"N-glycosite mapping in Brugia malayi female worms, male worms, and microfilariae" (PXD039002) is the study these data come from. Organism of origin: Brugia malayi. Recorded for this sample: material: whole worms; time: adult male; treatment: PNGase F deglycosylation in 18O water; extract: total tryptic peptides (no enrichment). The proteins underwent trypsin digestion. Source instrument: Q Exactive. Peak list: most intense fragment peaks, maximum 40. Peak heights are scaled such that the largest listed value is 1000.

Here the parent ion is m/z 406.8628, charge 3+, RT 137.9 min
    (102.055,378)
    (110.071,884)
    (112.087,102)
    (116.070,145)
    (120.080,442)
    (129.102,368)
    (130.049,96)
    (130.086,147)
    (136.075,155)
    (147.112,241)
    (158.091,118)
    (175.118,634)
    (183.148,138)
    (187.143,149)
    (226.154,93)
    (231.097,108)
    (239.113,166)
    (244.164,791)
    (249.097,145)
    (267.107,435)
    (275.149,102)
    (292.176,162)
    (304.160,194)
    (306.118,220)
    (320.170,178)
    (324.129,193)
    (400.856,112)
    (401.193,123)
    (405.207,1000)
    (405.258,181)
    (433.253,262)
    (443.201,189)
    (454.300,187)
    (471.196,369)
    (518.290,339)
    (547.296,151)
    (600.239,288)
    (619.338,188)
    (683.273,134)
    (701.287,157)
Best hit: HEGFETLTER
Probability: 99%
Mods: none | Error: -0.9 ppm | Bonds covered: 8 of 9 | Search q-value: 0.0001 | Neutral mass: 1217.567 Da | Stretches of unproven order: H1-E2
Identified fragments:
102.055 → E immonium
110.071 → H immonium
112.087 → R-NH3 immonium
120.080 → F immonium
158.091 → y1-NH3
175.118 → y1
231.097 → internal ET
239.113 → a2
249.097 → b2-H2O
267.107 → b2
304.160 → y2
306.118 → b3-H2O
324.129 → b3
400.856 → p-H2O³⁺
401.193 → p-H2O³⁺+i
405.207 → y3
443.201 → a4
471.196 → b4
518.290 → y4
600.239 → b5
619.338 → y5
683.273 → b6-H2O
701.287 → b6